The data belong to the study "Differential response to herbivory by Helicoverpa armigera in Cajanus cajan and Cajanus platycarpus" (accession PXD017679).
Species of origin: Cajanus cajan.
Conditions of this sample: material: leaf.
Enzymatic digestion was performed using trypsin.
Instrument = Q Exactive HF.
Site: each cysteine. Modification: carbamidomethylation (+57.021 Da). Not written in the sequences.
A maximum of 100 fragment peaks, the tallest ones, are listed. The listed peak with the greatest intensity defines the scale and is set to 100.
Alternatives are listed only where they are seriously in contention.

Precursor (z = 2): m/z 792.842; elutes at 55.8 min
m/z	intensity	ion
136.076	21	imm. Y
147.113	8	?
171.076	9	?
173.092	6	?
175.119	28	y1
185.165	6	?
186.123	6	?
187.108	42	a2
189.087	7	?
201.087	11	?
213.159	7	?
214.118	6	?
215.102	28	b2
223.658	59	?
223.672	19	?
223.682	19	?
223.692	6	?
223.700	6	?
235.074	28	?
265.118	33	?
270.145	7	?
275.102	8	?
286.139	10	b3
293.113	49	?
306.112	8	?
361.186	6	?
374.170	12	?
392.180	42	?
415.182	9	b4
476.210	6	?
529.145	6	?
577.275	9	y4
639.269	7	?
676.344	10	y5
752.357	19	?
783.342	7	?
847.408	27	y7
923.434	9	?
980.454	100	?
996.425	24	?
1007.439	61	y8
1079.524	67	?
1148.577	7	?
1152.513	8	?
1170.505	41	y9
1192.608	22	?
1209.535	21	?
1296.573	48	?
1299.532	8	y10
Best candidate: DVAEYCGNVELCR (prob. 99%)
PTMs: only the fixed ones; Molecular formula: C64H101N19O24S2; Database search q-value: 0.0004
Probably mixed in: STVSGGVEDIYGEDR, charge 2, m/z 792.36; its peaks: b2 189.087, y4 476.210, y5 639.269, y6 752.357, y8 996.425, y10 1152.513, y11 1209.535, y12 1296.573